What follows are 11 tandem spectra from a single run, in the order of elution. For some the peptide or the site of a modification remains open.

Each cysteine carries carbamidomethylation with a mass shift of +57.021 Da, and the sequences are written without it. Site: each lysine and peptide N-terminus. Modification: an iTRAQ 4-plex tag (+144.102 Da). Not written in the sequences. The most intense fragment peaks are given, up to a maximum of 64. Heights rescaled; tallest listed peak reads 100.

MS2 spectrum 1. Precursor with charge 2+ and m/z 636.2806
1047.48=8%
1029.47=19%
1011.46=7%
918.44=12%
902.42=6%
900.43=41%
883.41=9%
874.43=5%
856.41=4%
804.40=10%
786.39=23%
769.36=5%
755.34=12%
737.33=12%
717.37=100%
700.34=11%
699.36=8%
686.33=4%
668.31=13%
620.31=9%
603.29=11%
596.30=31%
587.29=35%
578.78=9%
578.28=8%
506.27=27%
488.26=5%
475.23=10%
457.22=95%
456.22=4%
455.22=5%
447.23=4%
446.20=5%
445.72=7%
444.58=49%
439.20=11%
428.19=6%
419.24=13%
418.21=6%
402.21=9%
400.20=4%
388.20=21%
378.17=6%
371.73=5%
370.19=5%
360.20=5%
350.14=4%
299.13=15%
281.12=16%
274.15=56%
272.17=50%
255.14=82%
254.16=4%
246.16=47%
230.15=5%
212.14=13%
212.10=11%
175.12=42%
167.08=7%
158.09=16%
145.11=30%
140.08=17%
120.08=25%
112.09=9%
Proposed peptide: ENS(ph)PNSFPR (99%)
Peak assignments: 175.12 is y1 | 272.17 is y2 | 419.24 is y3 | 506.27 is y4 | 620.31 is y5 | 717.37 is y6 | 274.15 is b1 | 388.20 is b2 | 158.09 is y1-NH3 | 254.16 is y2-H2O | 255.14 is y2-NH3 | 402.21 is y3-NH3 | 488.26 is y4-H2O | 603.29 is y5-NH3 | 699.36 is y6-H2O | 700.34 is y6-NH3 | 786.39 is y7-H3PO4 | 900.43 is y8-H3PO4 | 370.19 is b2-H2O | 457.22 is b3-H3PO4 | 668.31 is b5-H3PO4 | 755.34 is b6-H3PO4 | 246.16 is a1 | 360.20 is a2 | 587.29 is prec-H3PO4++ | 212.10 is PN internal | 281.12 is PNS-H2O internal | 299.13 is PNS internal | 446.20 is PNSF internal | 112.09 is imm(R-NH3) | 120.08 is imm(F) | 145.11 is whole tag

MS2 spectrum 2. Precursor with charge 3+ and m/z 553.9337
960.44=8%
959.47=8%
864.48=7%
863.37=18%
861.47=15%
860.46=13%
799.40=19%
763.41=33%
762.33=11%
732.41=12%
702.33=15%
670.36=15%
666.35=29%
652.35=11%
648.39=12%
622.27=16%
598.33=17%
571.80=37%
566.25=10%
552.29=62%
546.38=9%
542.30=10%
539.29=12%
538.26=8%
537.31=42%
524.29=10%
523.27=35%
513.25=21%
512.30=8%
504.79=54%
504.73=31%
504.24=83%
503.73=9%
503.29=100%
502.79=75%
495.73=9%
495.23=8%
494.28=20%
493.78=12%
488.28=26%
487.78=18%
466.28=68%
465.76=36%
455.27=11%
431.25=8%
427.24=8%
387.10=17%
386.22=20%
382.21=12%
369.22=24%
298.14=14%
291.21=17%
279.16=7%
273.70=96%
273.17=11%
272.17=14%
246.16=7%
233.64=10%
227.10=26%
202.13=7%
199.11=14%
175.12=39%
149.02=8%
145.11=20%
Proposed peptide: LQS(ph)SQEPEAPPPR (70%) or LQSS(ph)QEPEAPPPR (30%)
Positional isomers that this scan does not fully resolve.
Peak assignments (best match): 175.12 is y1 | 272.17 is y2 | 369.22 is y3 | 466.28 is y4 | 233.64 is y4++ | 537.31 is y5 | 666.35 is y6 | 763.41 is y7 | 382.21 is y7++ | 455.27 is b3-H3PO4 | 542.30 is b4-H3PO4 | 622.27 is b4-H2O | 670.36 is b5-H3PO4 | 799.40 is b6-H3PO4 | 298.14 is PEA internal | 145.11 is whole tag

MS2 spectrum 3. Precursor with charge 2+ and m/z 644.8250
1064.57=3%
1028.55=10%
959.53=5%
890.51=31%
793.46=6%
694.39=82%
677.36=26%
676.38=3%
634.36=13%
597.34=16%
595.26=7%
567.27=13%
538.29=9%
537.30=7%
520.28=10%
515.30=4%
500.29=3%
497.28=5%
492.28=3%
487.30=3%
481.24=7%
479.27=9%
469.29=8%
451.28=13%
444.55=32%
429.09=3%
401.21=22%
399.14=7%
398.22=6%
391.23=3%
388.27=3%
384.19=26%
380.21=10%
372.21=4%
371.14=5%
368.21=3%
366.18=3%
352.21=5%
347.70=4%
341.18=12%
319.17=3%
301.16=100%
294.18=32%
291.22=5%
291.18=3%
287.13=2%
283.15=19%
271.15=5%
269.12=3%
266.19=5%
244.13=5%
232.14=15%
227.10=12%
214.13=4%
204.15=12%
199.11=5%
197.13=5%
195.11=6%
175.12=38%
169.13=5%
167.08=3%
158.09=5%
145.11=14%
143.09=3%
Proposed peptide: SS(ph)PVPPVPER (99%)
Peak assignments: 175.12 is y1 | 401.21 is y3 | 500.29 is y4 | 597.34 is y5 | 694.39 is y6 | 347.70 is y6++ | 793.46 is y7 | 890.51 is y8 | 232.14 is b1 | 399.14 is b2 | 595.26 is b4 | 158.09 is y1-NH3 | 287.13 is y2-NH3 | 384.19 is y3-NH3 | 676.38 is y6-H2O | 677.36 is y6-NH3 | 959.53 is y9-H3PO4 | 301.16 is b2-H3PO4 | 398.22 is b3-H3PO4 | 497.28 is b4-H3PO4 | 204.15 is a1 | 371.14 is a2 | 567.27 is a4 | 169.13 is PV-CO internal | 195.11 is PP internal | 197.13 is PV internal | 199.11 is PE-CO internal | 227.10 is PE internal | 294.18 is PVP internal | 391.23 is PVPP internal | 520.28 is PPVPE internal | 145.11 is whole tag

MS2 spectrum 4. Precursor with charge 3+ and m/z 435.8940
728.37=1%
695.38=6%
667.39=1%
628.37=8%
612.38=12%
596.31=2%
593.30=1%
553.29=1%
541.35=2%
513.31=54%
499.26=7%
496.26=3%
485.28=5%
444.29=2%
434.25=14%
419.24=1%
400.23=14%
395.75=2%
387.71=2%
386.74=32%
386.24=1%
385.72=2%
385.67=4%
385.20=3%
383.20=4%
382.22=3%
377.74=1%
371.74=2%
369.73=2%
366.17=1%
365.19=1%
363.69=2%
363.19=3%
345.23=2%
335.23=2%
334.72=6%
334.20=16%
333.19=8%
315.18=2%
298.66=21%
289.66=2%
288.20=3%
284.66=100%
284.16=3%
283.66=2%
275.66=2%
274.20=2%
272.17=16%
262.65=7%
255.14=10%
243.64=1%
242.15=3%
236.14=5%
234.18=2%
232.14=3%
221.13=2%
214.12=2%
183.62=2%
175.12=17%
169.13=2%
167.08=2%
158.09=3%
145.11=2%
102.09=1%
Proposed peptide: STPS(ph)PVLQPR (98%)
Peak assignments: 175.12 is y1 | 272.17 is y2 | 400.23 is y3 | 513.31 is y4 | 612.38 is y5 | 232.14 is b1 | 333.19 is b2 | 158.09 is y1-NH3 | 255.14 is y2-NH3 | 382.22 is y3-H2O | 383.20 is y3-NH3 | 315.18 is b2-H2O | 499.26 is b4-H3PO4 | 596.31 is b5-H3PO4 | 695.38 is b6-H3PO4 | 145.11 is whole tag

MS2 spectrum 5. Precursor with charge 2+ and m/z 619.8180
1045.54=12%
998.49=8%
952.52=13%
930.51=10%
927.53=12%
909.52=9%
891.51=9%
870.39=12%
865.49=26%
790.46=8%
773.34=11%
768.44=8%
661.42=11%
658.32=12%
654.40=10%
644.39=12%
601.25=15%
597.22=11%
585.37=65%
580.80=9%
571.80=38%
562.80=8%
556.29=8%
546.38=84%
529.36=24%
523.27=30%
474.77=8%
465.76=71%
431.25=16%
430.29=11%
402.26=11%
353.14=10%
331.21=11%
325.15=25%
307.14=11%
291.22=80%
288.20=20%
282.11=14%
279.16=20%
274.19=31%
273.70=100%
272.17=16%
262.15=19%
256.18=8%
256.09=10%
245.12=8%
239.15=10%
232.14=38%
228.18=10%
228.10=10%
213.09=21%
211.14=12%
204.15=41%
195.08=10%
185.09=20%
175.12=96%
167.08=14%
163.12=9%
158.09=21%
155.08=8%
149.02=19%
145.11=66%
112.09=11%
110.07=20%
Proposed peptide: SPGTS(ph)PLLSR (90%)
Peak assignments: 175.12 is y1 | 262.15 is y2 | 585.37 is y5 | 232.14 is b1 | 158.09 is y1-NH3 | 245.12 is y2-NH3 | 654.40 is y6-H3PO4 | 909.52 is y9-H3PO4 | 556.29 is b5-H3PO4 | 204.15 is a1 | 112.09 is imm(R-NH3) | 145.11 is whole tag

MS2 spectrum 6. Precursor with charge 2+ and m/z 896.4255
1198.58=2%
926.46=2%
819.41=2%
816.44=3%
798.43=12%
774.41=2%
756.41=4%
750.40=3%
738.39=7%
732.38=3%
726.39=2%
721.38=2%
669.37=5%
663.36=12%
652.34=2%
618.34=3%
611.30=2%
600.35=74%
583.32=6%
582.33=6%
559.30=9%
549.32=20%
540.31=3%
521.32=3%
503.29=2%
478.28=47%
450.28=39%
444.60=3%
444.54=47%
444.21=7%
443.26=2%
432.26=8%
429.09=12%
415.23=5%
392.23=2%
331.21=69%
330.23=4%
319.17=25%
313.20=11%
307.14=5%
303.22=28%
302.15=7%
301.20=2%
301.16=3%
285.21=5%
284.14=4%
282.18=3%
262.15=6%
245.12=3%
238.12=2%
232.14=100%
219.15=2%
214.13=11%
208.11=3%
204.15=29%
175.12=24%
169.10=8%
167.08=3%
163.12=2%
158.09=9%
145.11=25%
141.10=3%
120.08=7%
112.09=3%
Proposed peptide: SVFANSSTSS(ph)PALGSR (65%) or SVFANSS(ph)TSSPALGSR (15%) or SVFANSST(ph)SSPALGSR (10%)
Positional isomers that this scan does not fully resolve.
Peak assignments (best match): 175.12 is y1 | 262.15 is y2 | 319.17 is y3 | 432.26 is y4 | 503.29 is y5 | 600.35 is y6 | 232.14 is b1 | 331.21 is b2 | 478.28 is b3 | 549.32 is b4 | 663.36 is b5 | 750.40 is b6 | 158.09 is y1-NH3 | 245.12 is y2-NH3 | 301.16 is y3-H2O | 302.15 is y3-NH3 | 415.23 is y4-NH3 | 582.33 is y6-H2O | 583.32 is y6-NH3 | 669.37 is y7-H3PO4 | 756.41 is y8-H3PO4 | 313.20 is b2-H2O | 732.38 is b6-H2O | 819.41 is b7-H2O | 204.15 is a1 | 303.22 is a2 | 450.28 is a3 | 521.32 is a4 | 141.10 is PA-CO internal | 169.10 is PA internal | 282.18 is PAL internal | 112.09 is imm(R-NH3) | 120.08 is imm(F) | 145.11 is whole tag

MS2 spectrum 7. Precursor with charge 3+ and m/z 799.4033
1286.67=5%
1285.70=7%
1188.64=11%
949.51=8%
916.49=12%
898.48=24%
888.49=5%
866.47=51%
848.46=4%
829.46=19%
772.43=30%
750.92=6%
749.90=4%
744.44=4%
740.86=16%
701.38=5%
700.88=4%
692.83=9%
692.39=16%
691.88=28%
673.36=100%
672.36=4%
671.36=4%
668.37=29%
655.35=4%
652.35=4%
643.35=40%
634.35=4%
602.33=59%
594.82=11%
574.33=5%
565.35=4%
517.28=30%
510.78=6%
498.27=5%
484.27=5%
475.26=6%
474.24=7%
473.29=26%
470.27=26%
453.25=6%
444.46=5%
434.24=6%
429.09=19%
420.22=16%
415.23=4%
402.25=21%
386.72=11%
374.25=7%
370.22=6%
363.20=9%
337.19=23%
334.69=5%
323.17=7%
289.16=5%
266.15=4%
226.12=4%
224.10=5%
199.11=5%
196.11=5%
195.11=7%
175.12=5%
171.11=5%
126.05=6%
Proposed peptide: GSLAEAVGSPPPAAT(ph)PTPTPPTR (98%)
Peak assignments: 175.12 is y1 | 470.27 is y4 | 668.37 is y6 | 334.69 is y6++ | 866.47 is y8 | 740.86 is y14++ | 289.16 is b2 | 402.25 is b3 | 473.29 is b4 | 602.33 is b5 | 673.36 is b6 | 772.43 is b7 | 829.46 is b8 | 916.49 is b9 | 453.25 is y4-NH3 | 848.46 is y8-H2O | 949.51 is y9-H3PO4 | 475.26 is y9-H3PO4++ | 510.78 is y10-H3PO4++ | 1188.64 is y12-H3PO4 | 594.82 is y12-H3PO4++ | 1285.70 is y13-H3PO4 | 643.35 is y13-H3PO4++ | 691.88 is y14-H3PO4++ | 655.35 is b6-H2O | 898.48 is b9-H2O | 374.25 is a3 | 574.33 is a5 | 744.44 is a7 | 888.49 is a9 | 171.11 is AV internal | 195.11 is PP internal | 199.11 is PT internal | 266.15 is PPA internal | 337.19 is PPAA internal | 363.20 is PPPA internal | 434.24 is PPPAA internal

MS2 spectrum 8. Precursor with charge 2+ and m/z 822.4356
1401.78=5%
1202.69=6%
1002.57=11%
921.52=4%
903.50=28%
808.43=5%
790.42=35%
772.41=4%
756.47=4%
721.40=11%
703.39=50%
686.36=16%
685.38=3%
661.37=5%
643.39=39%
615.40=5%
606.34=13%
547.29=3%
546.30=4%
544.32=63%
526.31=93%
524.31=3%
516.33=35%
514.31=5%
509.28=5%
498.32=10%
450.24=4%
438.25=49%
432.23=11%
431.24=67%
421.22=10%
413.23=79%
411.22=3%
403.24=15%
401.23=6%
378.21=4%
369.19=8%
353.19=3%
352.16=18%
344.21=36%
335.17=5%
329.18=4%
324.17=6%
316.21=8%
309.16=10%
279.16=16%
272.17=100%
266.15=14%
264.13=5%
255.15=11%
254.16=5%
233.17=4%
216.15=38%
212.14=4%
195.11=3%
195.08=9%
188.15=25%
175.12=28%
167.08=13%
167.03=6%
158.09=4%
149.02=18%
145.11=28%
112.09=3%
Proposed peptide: AQSLVISPPAPS(ph)PR (98%)
Peak assignments: 175.12 is y1 | 272.17 is y2 | 216.15 is b1 | 344.21 is b2 | 431.24 is b3 | 544.32 is b4 | 643.39 is b5 | 756.47 is b6 | 158.09 is y1-NH3 | 254.16 is y2-H2O | 255.15 is y2-NH3 | 438.25 is y4-H3PO4 | 509.28 is y5-H3PO4 | 606.34 is y6-H3PO4 | 703.39 is y7-H3PO4 | 790.42 is y8-H3PO4 | 903.50 is y9-H3PO4 | 1002.57 is y10-H3PO4 | 1202.69 is y12-H3PO4 | 413.23 is b3-H2O | 526.31 is b4-H2O | 188.15 is a1 | 316.21 is a2 | 403.24 is a3 | 516.33 is a4 | 615.40 is a5 | 195.11 is PP internal | 266.15 is PPA internal | 329.18 is QSL internal | 353.19 is SPPA internal | 112.09 is imm(R-NH3) | 145.11 is whole tag

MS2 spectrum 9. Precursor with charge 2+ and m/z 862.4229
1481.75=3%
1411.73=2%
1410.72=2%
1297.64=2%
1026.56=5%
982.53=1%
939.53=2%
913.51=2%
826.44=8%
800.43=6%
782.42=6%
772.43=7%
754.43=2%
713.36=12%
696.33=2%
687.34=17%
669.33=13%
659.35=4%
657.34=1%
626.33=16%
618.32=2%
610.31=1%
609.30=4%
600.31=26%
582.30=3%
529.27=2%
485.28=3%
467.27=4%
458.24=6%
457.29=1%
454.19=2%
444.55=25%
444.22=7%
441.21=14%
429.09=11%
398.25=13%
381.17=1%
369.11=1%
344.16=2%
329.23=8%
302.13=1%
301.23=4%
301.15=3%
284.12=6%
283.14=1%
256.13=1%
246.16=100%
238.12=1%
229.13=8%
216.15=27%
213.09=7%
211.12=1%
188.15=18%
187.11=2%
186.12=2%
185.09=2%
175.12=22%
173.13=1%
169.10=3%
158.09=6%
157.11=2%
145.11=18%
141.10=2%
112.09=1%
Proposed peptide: ALS(ph)SDSILSPAPDAR (85%) or ALSS(ph)DSILSPAPDAR (10%)
Positional isomers that this scan does not fully resolve.
Peak assignments (best match): 175.12 is y1 | 246.16 is y2 | 458.24 is y4 | 529.27 is y5 | 626.33 is y6 | 713.36 is y7 | 826.44 is y8 | 939.53 is y9 | 1026.56 is y10 | 216.15 is b1 | 329.23 is b2 | 157.11 is y1-H2O | 158.09 is y1-NH3 | 229.13 is y2-NH3 | 344.16 is y3-NH3 | 441.21 is y4-NH3 | 609.30 is y6-NH3 | 696.33 is y7-NH3 | 1297.64 is y13-H3PO4 | 1410.72 is y14-H3PO4 | 398.25 is b3-H3PO4 | 485.28 is b4-H3PO4 | 600.31 is b5-H3PO4 | 687.34 is b6-H3PO4 | 800.43 is b7-H3PO4 | 913.51 is b8-H3PO4 | 188.15 is a1 | 301.23 is a2 | 141.10 is PA-CO internal | 169.10 is PA internal | 185.09 is SP internal | 213.09 is PD internal | 238.12 is SPA-H2O internal | 256.13 is SPA internal | 284.12 is APD internal | 381.17 is PAPD internal | 112.09 is imm(R-NH3) | 145.11 is whole tag | 610.31 is y6-NH3 13C | 1411.73 is y14-H3PO4 13C

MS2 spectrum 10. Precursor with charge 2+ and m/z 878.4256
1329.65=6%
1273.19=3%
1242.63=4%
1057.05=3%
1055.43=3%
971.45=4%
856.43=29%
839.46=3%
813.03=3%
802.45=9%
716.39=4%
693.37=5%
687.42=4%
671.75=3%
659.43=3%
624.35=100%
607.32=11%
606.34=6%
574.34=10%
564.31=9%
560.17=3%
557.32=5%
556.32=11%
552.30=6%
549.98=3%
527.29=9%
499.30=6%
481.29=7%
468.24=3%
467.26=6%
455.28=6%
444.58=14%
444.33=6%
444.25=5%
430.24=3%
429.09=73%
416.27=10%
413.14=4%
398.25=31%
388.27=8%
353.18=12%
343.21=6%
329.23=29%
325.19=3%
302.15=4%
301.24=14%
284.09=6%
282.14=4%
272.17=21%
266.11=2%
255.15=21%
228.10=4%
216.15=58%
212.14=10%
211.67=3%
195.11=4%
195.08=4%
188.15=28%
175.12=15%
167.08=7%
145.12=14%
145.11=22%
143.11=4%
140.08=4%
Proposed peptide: ALSTGLDYS(ph)PPSAPR (99%)
Peak assignments: 175.12 is y1 | 272.17 is y2 | 343.21 is y3 | 430.24 is y4 | 527.29 is y5 | 624.35 is y6 | 216.15 is b1 | 329.23 is b2 | 416.27 is b3 | 574.34 is b5 | 687.42 is b6 | 802.45 is b7 | 255.15 is y2-NH3 | 606.34 is y6-H2O | 607.32 is y6-NH3 | 693.37 is y7-H3PO4 | 856.43 is y8-H3PO4 | 971.45 is y9-H3PO4 | 1242.63 is y12-H3PO4 | 1329.65 is y13-H3PO4 | 398.25 is b3-H2O | 499.30 is b4-H2O | 556.32 is b5-H2O | 188.15 is a1 | 301.24 is a2 | 388.27 is a3 | 659.43 is a6 | 195.11 is PP internal | 282.14 is PPS internal | 353.18 is PPSA internal | 145.11 is whole tag | 557.32 is b5-H2O 13C

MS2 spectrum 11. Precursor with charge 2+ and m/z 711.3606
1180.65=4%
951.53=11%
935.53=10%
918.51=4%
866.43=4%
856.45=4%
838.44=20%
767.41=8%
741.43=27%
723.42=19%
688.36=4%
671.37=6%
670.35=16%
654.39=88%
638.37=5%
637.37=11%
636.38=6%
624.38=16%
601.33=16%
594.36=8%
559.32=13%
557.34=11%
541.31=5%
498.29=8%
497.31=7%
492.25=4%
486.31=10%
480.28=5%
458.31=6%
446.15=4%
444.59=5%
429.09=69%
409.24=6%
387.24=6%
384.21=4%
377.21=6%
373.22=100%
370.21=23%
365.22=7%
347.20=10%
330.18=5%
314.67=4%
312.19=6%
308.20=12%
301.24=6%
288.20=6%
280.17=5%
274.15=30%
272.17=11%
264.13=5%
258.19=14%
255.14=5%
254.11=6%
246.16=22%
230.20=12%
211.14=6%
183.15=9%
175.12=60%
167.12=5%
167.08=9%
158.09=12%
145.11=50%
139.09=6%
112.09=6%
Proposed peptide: LDIDS(ph)PPITAR (99%)
Peak assignments: 175.12 is y1 | 246.16 is y2 | 347.20 is y3 | 557.34 is y5 | 654.39 is y6 | 258.19 is b1 | 373.22 is b2 | 486.31 is b3 | 601.33 is b4 | 158.09 is y1-NH3 | 330.18 is y3-NH3 | 636.38 is y6-H2O | 637.37 is y6-NH3 | 723.42 is y7-H3PO4 | 838.44 is y8-H3PO4 | 951.53 is y9-H3PO4 | 670.35 is b5-H3PO4 | 767.41 is b6-H3PO4 | 230.20 is a1 | 458.31 is a3 | 183.15 is PI-CO internal | 211.14 is PI internal | 308.20 is PPI internal | 312.19 is PIT internal | 409.24 is PPIT internal | 480.28 is PPITA internal | 112.09 is imm(R-NH3) | 145.11 is whole tag | 638.37 is y6-NH3 13C | 671.37 is b5-H3PO4 13C

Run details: The sample comes from Homo sapiens. Conditions of this sample: strain: HCT116; material: cells; extract: IMAC phosphopeptide enrichment; itraq mix: metastatic clone (116, 117) and non-metastatic parent clone (114, 115). The proteins had been digested by trypsin. The spectra were recorded on LTQ Orbitrap Velos.